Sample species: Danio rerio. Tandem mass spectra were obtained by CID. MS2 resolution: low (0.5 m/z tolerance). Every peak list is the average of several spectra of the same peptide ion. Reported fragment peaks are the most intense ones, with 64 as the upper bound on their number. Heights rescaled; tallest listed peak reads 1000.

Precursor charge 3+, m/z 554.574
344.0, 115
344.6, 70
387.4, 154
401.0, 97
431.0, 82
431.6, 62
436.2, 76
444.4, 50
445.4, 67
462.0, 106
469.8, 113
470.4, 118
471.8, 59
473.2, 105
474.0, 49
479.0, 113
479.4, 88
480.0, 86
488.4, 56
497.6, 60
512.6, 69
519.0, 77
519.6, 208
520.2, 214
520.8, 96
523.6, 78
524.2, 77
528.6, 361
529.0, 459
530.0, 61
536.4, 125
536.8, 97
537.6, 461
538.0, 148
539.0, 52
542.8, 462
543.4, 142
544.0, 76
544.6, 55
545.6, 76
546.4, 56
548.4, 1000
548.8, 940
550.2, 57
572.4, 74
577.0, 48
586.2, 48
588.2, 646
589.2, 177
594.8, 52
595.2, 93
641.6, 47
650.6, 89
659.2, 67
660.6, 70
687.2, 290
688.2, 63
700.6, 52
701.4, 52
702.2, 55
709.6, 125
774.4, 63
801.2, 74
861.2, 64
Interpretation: SHTDNMDSSVDQTPK
Assignment confidence: firm, 99%
Next best: -
PTMs: none | Calculated mass: 1660.6999 Da | Matched intensity: 39% | Cleavages seen: 6 of 14 | Residues whose order the peaks leave open: S1-D7, Q12-T13, P14-K15
Peak identities: 473.2: y(4) | 588.2: y(5) +D | 687.2: y(6) +V | 774.4: y(7) +S | 431.0: y(8)++ +S | 801.2: b(7) | 401.0: b(7)++ | 537.6: b(10)++ +SSV | 595.2: b(11)++ +D | 709.6: b(13)++ +QT | 528.6: b(10)-H2O++ | 548.4: prec-H2O+++ | 589.2: y(5) isotope | 688.2: y(6) isotope